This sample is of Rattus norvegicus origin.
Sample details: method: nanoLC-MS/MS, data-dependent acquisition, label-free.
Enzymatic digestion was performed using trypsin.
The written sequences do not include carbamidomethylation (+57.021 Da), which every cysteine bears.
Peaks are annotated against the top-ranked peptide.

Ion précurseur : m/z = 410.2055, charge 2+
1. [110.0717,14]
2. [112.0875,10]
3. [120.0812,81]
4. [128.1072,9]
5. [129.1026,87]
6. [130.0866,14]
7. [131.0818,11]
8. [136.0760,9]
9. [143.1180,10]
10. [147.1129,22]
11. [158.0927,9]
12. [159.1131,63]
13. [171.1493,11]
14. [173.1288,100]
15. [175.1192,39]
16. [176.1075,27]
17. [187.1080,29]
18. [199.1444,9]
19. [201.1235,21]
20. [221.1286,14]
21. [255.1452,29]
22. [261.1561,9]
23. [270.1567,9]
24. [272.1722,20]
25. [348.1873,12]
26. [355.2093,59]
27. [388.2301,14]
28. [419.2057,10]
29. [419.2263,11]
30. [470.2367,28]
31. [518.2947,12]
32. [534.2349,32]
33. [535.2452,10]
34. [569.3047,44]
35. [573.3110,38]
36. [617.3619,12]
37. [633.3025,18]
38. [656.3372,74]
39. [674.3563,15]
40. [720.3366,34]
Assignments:
y1 +R: 175.1192
y2 +P: 272.1722
y3 +M(ox): 419.2057
y4 +D: 534.2349
y5 +V: 633.3025
y6 +S: 720.3366
b2 +VS: 187.1080
y1-NH3: 158.0927
y2-NH3: 255.1452
y3-CH4SO: 355.2093
y4-CH4SO: 470.2367
y5-CH4SO: 569.3047
y6-CH4SO: 656.3372
a2: 159.1131
imm R-NH3: 112.0875
Best match: VSVDM(ox)PR, probability 99%
Formula: C33H58N10O12S | Theoretical neutral mass: 818.3956 Da | Precursor mass error: +1.0 ppm | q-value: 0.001